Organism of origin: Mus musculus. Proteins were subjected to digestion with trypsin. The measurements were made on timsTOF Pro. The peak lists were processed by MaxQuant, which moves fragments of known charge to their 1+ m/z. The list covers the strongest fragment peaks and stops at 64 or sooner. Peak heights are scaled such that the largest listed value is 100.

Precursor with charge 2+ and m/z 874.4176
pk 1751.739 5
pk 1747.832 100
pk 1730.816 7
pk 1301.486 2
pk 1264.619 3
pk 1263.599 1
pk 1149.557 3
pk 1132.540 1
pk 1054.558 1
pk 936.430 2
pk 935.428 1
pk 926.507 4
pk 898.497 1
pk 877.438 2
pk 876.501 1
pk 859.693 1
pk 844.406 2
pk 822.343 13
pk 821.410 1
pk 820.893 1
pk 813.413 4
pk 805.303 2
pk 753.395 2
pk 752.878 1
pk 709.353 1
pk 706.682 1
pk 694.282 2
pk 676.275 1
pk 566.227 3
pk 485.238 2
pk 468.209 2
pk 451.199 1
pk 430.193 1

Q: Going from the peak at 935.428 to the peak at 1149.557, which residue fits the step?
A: A gap of 214.129 fits lysine (K) with hydroxyisobutyrylation, residue mass 214.132.

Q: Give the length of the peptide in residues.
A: Length: 15 residues.

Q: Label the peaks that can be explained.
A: [(451.20, "y4"), (485.24, "b5"), (566.23, "y5"), (676.28, "y6-H2O"), (694.28, "y6"), (752.88, "y12 2+"), (813.41, "b7"), (822.34, "y7"), (898.50, "a8"), (926.51, "b8"), (935.43, "y8"), (1054.56, "b9"), (1132.54, "y9-NH3"), (1149.56, "y9"), (1263.60, "y10"), (1747.83, "parent")]

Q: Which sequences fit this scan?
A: GGEQINK(hib)IQQDSGC(cam)K 90%

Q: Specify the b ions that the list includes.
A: b5, b7, b8 and b9.

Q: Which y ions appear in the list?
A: y4, y5, y6, y7, y8, y9, y10 and y12.

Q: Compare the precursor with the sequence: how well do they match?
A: Calculated m/z: 874.4176; error: 0.0 ppm.

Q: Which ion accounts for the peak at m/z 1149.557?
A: It is y9 at m/z 1149.557: the last 9 residues (KIQQDSGCK), charge 1+.